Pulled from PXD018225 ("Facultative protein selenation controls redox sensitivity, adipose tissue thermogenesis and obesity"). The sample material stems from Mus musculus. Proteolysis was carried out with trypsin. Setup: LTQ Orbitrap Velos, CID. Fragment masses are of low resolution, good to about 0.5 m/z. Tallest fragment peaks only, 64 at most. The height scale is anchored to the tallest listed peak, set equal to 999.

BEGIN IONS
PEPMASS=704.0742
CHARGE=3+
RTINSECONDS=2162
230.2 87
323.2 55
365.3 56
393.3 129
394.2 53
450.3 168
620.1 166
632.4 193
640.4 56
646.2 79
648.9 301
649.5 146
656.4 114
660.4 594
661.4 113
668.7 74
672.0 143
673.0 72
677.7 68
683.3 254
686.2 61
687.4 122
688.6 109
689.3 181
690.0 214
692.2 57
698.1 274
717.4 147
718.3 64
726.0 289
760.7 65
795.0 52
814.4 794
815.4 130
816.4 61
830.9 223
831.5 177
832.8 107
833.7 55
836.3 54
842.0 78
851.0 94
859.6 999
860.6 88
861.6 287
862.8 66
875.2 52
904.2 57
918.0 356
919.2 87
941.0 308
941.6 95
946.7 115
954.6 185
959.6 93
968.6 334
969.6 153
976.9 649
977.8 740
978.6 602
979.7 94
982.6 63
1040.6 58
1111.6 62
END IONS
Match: [TMT6plex]-YGPLPGPAASRPATVGLTR [99%]
Mods: a TMT 6/10/11-plex tag on the N-terminus
Chemical formula: C92[13C]4H157N26[15N]O26
Calculated monoisotopic mass: 2109.1898 Da
Mass error: +5.2 ppm
Explained intensity: 44%
Backbone bonds with an ion: 9 of 18
Source protein: Protein transport protein Sec16A (Sec16a, E9QAT4)
Measured neutral mass: 2109.201 Da
Matched peaks: a1+ 365.3; b1+ 393.3; b2+ 450.3; y13++ or b11++ 648.9; b4+ 660.4; b4+ M+1 661.4; y7+ 717.4; y7+ M+1 718.3; y15++ 726.0; y8+ or b6+ 814.4; y17++ 830.9; b15++ 832.8; y18++ 859.6; b16++ 861.6; b17++ 918.0; b18-H2O++ 959.6; b18++ 968.6; b8+ 982.6; y10-NH3+ 1040.6; y11-NH3+ 1111.6